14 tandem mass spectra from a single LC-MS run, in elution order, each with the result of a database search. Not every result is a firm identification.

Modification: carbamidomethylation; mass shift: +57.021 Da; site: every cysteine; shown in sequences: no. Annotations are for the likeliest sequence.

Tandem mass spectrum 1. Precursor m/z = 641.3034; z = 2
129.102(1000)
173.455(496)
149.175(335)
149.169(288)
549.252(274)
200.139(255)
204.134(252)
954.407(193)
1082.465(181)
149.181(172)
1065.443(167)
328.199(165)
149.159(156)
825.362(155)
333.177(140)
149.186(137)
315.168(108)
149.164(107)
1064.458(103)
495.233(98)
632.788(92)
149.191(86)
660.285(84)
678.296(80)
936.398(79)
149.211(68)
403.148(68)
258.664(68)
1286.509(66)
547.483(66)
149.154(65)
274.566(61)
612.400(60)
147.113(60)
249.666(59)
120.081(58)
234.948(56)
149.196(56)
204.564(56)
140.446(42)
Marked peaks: 147.113 y1 +K; 204.134 y2 +G; 333.177 y3 +E; 549.252 y5 +SE; 678.296 y6 +E; 825.362 y7 +F; 954.407 y8 +E; 1082.465 y9 +Q; 200.139 b2 +AK; 328.199 b3 +Q; 129.102 y1-H2O; 315.168 y3-H2O; 660.285 y6-H2O; 936.398 y8-H2O; 1064.458 y9-H2O; 1065.443 y9-NH3; 632.788 precursor-NH3++; 403.148 int(SEEG); 120.081 imm(F)
Match: AKQEFESEEGK
Probability: 99%
Other possibilities: none close

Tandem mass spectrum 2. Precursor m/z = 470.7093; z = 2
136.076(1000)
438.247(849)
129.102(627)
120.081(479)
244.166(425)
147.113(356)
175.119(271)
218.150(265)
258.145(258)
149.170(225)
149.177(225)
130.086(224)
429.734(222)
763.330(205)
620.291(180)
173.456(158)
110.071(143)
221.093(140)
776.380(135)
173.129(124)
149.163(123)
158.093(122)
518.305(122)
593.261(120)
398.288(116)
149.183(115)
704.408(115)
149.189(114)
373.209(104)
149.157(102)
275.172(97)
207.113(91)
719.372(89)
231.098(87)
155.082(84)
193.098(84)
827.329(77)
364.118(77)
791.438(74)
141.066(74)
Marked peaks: 147.113 y1 +K; 218.150 y2 +A; 593.261 y5 +EMD; 827.329 y7 +SM[Oxidation]; 129.102 y1-H2O; 130.086 y1-NH3; 763.330 y7-CH4SO; 173.129 a2
Match: ISM[Oxidation]EMDAK
Probability: 85%
Other possibilities: none close

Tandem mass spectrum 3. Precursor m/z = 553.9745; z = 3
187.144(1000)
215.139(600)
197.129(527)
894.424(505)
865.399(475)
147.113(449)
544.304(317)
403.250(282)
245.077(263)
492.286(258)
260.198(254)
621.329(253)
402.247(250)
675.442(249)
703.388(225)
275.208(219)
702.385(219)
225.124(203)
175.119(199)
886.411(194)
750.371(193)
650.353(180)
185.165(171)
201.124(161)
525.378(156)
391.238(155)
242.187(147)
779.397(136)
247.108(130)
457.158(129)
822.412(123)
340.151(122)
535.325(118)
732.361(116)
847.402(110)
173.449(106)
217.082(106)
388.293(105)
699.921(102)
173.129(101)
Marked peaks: 147.113 y1 +K; 275.208 y2 +K; 388.293 y3 +I; 675.442 y6 +SSI; 699.921 y12++; 886.411 b7; 822.412 b7-CH4SO
Match: M[Oxidation]NIRPEEVSSIIKK
Probability: 90%
Other possibilities: none close
Probably mixed in: ELDEETMLK, charge 2, m/z 554.27; its peaks: 260.198 y2; 391.238 y3; 492.286 y4; 621.329 y5; 750.371 y6; 865.399 y7

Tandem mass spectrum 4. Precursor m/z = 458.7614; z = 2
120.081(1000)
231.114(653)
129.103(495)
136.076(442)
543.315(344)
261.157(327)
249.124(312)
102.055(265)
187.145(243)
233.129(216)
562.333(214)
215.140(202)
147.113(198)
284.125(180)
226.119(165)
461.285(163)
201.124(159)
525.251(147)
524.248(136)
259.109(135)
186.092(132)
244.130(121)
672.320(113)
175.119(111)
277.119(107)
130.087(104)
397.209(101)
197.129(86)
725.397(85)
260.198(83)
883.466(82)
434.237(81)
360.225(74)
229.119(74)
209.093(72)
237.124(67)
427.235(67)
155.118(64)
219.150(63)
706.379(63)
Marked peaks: 147.113 y1 +K; 260.198 y2 +L; 543.315 y5 +PGE; 706.379 y6 +Y; 129.103 y1-H2O; 130.087 y1-NH3; 102.055 imm(E); 136.076 imm(Y)
Match: LPYPGELK
Probability: 98%
Other possibilities: none close

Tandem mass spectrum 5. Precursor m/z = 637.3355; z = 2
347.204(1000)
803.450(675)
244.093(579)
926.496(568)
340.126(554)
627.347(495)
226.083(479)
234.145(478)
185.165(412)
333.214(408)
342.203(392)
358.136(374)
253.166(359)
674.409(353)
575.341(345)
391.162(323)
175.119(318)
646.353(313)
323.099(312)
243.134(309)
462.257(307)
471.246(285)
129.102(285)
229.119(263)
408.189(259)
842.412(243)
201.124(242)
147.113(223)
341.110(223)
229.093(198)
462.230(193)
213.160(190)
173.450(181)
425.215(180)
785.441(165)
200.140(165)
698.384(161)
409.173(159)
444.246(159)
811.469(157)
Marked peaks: 147.113 y1 +K; 234.145 y2 +S; 333.214 y3 +V; 462.257 y4 +E; 575.341 y5 +I; 674.409 y6 +V; 803.450 y7 +E; 244.093 b2 +EN; 358.136 b3 +N; 129.102 y1-H2O; 444.246 y4-H2O; 785.441 y7-H2O; 226.083 b2-H2O; 340.126 b3-H2O; 341.110 b3-NH3; 185.165 int(VI-CO); 201.124 int(EV-CO); 213.160 int(VI); 229.093 int(NN); 229.119 int(EV); 243.134 int(IE); 342.203 int(IEV); 471.246 int(EVIE)
Match: ENNIEVIEVSK
Probability: 99%
Other possibilities: none close

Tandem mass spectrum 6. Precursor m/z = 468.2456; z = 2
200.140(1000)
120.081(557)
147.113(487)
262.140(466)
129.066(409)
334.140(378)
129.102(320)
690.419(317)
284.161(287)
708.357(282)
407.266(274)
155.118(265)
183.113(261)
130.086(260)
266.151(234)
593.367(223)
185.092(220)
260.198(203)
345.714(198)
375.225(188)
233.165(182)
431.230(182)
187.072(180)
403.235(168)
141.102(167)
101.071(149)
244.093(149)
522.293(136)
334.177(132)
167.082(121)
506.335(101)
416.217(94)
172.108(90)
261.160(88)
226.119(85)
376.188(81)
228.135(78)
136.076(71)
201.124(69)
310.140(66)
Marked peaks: 147.113 y1 +K; 262.140 y2 +D; 375.225 y3 +I; 522.293 y4 +F; 708.357 y6 +GE; 228.135 b2 +NI; 129.102 y1-H2O; 130.086 y1-NH3; 200.140 a2; 334.140 int(GEF); 376.188 int(FID); 120.081 imm(F)
Match: NIGEFIDK
Probability: 99%
Other possibilities: none close
Probably mixed in: AGDPSVFLK, charge 2, m/z 467.26; its peaks: 129.066 b2; 244.093 b3; 260.198 y2; 407.266 y3; 506.335 y4; 593.367 y5; 690.419 y6

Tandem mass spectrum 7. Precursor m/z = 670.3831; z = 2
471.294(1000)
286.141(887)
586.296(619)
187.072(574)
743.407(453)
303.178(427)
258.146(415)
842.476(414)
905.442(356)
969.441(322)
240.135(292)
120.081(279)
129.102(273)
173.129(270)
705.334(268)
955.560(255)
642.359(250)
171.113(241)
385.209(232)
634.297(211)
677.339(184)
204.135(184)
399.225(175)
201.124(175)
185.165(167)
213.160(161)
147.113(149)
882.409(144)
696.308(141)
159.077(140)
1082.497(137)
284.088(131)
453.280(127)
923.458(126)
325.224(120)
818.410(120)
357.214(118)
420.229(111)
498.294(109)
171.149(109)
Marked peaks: 147.113 y1 +K; 204.135 y2 +G; 471.294 y5 +PGI; 642.359 y7 +GN; 743.407 y8 +T; 842.476 y9 +V; 955.560 y10 +L; 187.072 b2 +GE; 286.141 b3 +V; 385.209 b4 +V; 498.294 b5 +L; 129.102 y1-H2O; 357.214 y4-NH3; 159.077 a2; 258.146 a3; 173.129 int(VT-CO); 185.165 int(VL-CO); 201.124 int(VT); 213.160 int(VL)
Match: GEVVLVTGNPGIGK
Probability: 99%
Other possibilities: none close
Probably mixed in: IGSISSVEM[Oxidation]CIK, charge 2, m/z 670.33; its peaks: 171.113 b2; 420.229 y3; 696.308 y5; 882.409 y7; 969.441 y8

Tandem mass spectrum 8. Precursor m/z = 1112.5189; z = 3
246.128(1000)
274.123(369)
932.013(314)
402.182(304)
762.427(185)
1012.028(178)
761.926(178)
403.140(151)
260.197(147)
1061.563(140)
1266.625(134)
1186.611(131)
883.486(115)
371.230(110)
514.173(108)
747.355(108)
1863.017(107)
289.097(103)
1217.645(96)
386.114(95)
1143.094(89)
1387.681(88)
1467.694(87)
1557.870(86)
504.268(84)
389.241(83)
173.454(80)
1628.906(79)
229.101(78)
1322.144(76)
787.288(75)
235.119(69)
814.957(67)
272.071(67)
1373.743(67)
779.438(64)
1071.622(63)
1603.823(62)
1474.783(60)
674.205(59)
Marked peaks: 260.197 y2 +LK; 389.241 y3 +E; 504.268 y4 +D; 747.355 y6 +NE; 1217.645 y10; 1373.743 y11 +R; 1557.870 y13 +AI; 779.438 y13++; 1628.906 y14 +A; 814.957 y14++; 883.486 y15++ +H; 1863.017 y16 +P; 932.013 y16++; 1012.028 y17++ +C; 1061.563 y18++ +V; 1143.094 y19++ +Y; 1186.611 y20++ +S; 1266.625 y21++ +C; 1387.681 y23++ +NQ; 1467.694 y24++ +C; 274.123 b2 +CI; 402.182 b3 +Q; 371.230 y3-H2O; 1322.144 y22-NH3++; 787.288 b6-NH3; 246.128 a2; 235.119 int(PH); 289.097 int(QC); 403.140 int(QCN)
Match: CIQCNQCSYVCPHAAIRPFLINEDELK
Probability: 99%
Other possibilities: none close

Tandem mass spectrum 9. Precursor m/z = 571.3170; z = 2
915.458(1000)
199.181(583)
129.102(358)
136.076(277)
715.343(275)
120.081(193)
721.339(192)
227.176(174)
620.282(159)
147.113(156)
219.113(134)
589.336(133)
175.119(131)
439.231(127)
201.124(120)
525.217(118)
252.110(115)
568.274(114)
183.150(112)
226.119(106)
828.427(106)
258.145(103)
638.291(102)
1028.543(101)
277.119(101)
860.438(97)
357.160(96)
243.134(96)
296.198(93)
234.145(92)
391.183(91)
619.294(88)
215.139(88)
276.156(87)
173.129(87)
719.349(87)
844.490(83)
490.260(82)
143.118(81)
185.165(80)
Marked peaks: 175.119 y1 +R; 439.231 y3 +YT; 568.274 y4 +E; 715.343 y5 +F; 828.427 y6 +L; 915.458 y7 +S; 1028.543 y8 +I; 227.176 b2 +II; 296.198 b3-H2O; 199.181 a2; 173.129 int(IS-CO); 201.124 int(IS); 277.119 int(FE); 120.081 imm(F); 136.076 imm(Y)
Match: IISLFEYTR
Probability: 99%
Other possibilities: none close
Probably mixed in: GGHVDATVLGALEVDEK, charge 3, m/z 570.63; its peaks: 147.113 y1; 252.110 b3; 276.156 y2; 391.183 y3; 619.294 y5; 638.291 b7; 860.438 y8

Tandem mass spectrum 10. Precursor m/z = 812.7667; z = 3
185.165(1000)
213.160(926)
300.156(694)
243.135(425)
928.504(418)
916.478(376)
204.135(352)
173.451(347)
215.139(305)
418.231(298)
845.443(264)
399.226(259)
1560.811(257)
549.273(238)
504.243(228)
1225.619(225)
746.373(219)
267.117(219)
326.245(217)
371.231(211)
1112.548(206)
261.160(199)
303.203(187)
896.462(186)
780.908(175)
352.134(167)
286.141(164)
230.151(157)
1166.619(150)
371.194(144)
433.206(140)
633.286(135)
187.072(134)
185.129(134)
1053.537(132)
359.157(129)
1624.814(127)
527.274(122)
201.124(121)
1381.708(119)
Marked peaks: 204.135 y2 +GK; 433.206 y4 +ND; 504.243 y5 +A; 633.286 y6 +E; 746.373 y7 +L; 845.443 y8 +V; 916.478 y9 +A; 1053.537 y10 +H; 527.274 y10++; 1166.619 y11 +L; 1624.814 y15; 213.160 b2 +IV; 326.245 b3 +I; 1560.811 y15-CH4SO; 185.165 a2; 185.129 int(IA); 187.072 int(AD); 230.151 int(TK); 359.157 int(ADAT); 371.194 int(IADA)
Match: IVIADATKPM[Oxidation]DVLHAVLEANDGK
Probability: 99%
Other possibilities: none close
Probably mixed in: IEGVLSEFTVMDGVK, charge 2, m/z 812.42; its peaks: 243.135 b2; 300.156 b3; 303.203 y3; 399.226 b4; 418.231 y4; 549.273 y5; 896.462 y8; 1225.619 y11; 1381.708 y13

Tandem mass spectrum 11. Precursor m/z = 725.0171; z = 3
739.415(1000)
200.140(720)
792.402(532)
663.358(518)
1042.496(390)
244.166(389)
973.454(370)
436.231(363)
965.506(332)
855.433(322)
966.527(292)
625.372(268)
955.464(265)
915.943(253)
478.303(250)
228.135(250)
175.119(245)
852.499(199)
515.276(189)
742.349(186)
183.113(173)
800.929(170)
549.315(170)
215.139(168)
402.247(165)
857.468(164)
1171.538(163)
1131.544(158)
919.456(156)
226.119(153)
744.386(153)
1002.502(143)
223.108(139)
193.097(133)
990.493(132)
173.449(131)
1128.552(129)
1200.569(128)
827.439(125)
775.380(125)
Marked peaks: 175.119 y1 +R; 436.231 y3 +FN; 549.315 y4 +I; 663.358 y5 +N; 792.402 y6 +E; 955.464 y7 +Y; 1042.496 y8 +S; 1171.538 y9 +E; 915.943 y14++; 973.454 y15++ +D; 228.135 b2 +NI; 742.349 b6; 855.433 b7 +L; 1002.502 b8 +F; 1131.544 b9 +E; 775.380 y6-NH3; 1200.569 b10-H2O; 200.140 a2; 827.439 a7
Match: NIDNRELFESYENIFNR
Probability: 99%
Other possibilities: none close

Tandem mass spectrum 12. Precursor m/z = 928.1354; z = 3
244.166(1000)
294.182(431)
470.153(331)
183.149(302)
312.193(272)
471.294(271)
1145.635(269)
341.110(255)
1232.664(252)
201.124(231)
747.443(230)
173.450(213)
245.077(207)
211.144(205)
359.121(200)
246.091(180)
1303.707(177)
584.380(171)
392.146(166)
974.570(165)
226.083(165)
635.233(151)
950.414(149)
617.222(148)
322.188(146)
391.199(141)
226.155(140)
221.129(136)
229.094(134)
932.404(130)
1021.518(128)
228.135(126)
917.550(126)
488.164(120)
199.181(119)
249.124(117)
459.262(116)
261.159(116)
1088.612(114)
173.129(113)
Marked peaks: 244.166 y2 +PK; 471.294 y5 +GGI; 584.380 y6 +L; 747.443 y7 +Y; 917.550 y9 +GL; 974.570 y10 +G; 1088.612 y11 +N; 1145.635 y12 +G; 1232.664 y13 +S; 1303.707 y14 +A; 359.121 b3 +END; 488.164 b4 +E; 635.233 b5 +F; 950.414 b8 +ITT; 226.155 y2-H2O; 226.083 b2-H2O; 341.110 b3-H2O; 470.153 b4-H2O; 617.222 b5-H2O; 932.404 b8-H2O; 183.149 int(PI-CO); 211.144 int(PI); 221.129 int(TF-CO); 228.135 int(GGL); 229.094 int(GNG); 245.077 int(DE); 249.124 int(TF); 261.159 int(FI); 294.182 int(TPI-H2O); 312.193 int(TPI); 391.199 int(TFAA); 392.146 int(DEF); 459.262 int(PITF)
Match: ENDEFITTPITFAASGNGGLYLGGIPK
Probability: 99%
Other possibilities: none close

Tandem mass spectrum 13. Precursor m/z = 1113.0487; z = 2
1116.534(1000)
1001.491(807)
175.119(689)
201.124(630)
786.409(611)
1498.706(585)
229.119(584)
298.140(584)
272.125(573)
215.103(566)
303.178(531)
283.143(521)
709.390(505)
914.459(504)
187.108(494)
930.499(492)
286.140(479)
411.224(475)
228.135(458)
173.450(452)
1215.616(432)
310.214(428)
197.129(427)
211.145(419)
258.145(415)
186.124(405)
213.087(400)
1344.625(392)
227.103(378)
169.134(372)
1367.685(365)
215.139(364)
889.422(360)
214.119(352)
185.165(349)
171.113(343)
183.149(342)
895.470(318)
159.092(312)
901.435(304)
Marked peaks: 709.390 y6; 895.470 y7 +W; 1367.685 y11; 215.103 b2 +DV; 272.125 b3 +G; 258.145 y2-NH3; 187.108 a2; 286.140 int(GID); 159.092 imm(W)
Match: DVGIDMNIETLEWGTYLQK
Probability: 90%
Other possibilities: none close

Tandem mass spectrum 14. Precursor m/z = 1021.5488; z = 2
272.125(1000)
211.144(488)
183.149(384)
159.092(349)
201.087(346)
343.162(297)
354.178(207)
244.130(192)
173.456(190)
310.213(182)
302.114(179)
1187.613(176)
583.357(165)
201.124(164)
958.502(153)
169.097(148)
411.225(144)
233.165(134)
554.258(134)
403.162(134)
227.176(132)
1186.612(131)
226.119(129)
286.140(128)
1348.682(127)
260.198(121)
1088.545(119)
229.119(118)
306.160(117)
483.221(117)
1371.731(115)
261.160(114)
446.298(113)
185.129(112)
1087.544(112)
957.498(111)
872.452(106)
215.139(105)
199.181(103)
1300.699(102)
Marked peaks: 260.198 y2 +IK; 872.452 y7; 1348.682 y11; 272.125 b3 +DGV; 244.130 a3; 310.213 int(VLP)
Match: DGVLPIVFSELSYTNFIK
Probability: 60%
Other possibilities: none close

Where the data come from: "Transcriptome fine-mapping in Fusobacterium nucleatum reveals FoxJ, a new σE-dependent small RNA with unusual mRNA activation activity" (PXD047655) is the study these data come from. Material from Fusobacterium nucleatum subsp. nucleatum ATCC 23726 was analysed. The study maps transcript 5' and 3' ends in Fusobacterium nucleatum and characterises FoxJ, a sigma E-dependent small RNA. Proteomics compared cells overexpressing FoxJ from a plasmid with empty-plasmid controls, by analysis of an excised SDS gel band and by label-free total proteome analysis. enzyme=trypsin. The instrument in this experiment was Orbitrap Fusion; ions were fragmented by HCD.